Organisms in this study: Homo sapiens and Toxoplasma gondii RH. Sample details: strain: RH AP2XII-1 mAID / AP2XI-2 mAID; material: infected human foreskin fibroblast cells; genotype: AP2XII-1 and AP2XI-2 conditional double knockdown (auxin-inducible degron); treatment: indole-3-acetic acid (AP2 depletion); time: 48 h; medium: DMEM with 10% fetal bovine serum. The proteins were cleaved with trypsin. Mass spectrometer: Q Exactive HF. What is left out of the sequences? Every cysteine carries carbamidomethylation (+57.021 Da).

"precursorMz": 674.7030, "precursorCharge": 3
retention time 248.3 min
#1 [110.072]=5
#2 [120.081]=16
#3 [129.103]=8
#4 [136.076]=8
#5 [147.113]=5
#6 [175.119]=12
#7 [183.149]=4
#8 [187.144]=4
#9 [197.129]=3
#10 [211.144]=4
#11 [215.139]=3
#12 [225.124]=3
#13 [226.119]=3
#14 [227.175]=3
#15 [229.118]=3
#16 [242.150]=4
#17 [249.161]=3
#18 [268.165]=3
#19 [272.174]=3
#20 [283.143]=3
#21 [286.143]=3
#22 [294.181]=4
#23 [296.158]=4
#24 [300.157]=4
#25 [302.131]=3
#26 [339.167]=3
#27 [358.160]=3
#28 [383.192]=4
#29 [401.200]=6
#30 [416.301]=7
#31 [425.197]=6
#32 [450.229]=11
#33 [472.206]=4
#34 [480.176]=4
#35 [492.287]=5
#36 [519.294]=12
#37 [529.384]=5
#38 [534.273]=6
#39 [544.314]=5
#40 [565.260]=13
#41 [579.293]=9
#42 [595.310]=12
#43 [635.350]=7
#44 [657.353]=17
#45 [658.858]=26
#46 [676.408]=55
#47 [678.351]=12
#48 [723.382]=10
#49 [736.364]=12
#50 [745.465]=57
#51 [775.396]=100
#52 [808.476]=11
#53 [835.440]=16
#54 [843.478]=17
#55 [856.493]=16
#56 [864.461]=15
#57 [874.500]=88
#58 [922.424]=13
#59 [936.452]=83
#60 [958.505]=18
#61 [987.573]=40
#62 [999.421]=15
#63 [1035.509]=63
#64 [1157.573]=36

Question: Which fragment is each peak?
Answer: imm H 110.072 | y1 175.119 | int LL 227.175 | int EV 229.118 | int VAA 242.150 | b3 300.157 | int LED 358.160 | y3 416.301 | y4 529.384 | b6 579.293 | y11-17^2+ 657.353 | y6 745.465 | y7-18 856.493 | y7 874.500 | b9 936.452 | y8 987.573 | b10 1035.509

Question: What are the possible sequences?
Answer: AEVAAHLEDVIESELLKR
ID confidence: 99%
Runners-up: n/a